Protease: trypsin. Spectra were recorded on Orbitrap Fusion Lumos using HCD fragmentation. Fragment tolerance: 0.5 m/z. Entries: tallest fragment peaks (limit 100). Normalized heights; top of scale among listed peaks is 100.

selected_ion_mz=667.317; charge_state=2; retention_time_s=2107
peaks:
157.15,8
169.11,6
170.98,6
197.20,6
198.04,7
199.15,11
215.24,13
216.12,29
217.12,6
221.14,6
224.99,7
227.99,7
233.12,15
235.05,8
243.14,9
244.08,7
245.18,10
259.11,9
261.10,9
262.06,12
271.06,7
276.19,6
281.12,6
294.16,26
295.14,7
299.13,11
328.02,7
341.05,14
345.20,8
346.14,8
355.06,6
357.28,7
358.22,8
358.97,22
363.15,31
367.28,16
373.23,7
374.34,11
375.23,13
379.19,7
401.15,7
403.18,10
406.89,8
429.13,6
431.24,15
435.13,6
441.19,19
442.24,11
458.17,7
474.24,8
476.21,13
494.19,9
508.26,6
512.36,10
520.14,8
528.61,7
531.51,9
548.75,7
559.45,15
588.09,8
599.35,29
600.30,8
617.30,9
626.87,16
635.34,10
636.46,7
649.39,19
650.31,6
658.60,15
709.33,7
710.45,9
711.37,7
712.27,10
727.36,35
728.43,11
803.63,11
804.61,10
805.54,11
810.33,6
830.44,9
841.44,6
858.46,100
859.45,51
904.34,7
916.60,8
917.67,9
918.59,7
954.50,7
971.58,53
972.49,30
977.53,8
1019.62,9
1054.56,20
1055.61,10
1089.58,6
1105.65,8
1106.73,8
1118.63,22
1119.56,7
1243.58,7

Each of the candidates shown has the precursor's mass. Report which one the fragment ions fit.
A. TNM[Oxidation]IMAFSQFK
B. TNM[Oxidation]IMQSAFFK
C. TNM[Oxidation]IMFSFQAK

Final answer: B, TNM[Oxidation]IMQSAFFK. Matches among the b and y ions: 9 for A, 12 for B and 10 for C.

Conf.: firm
Ion assignments: [(294.16, "y2"), (441.19, "y3"), (512.36, "y4"), (599.35, "y5"), (727.36, "y6"), (858.46, "y7"), (971.58, "y8"), (1118.63, "y9"), (216.12, "b2"), (363.15, "b3"), (476.21, "b4"), (276.19, "y2-18"), (709.33, "y6-18"), (841.44, "y7-17"), (954.50, "y8-17"), (198.04, "b2-18"), (199.15, "b2-17"), (345.20, "b3-18"), (346.14, "b3-17"), (458.17, "b4-18"), (658.60, "prec-18^2"), (600.30, "y5 iso1"), (728.43, "y6 iso1"), (859.45, "y7 iso1"), (972.49, "y8 iso1"), (1119.56, "y9 iso1")]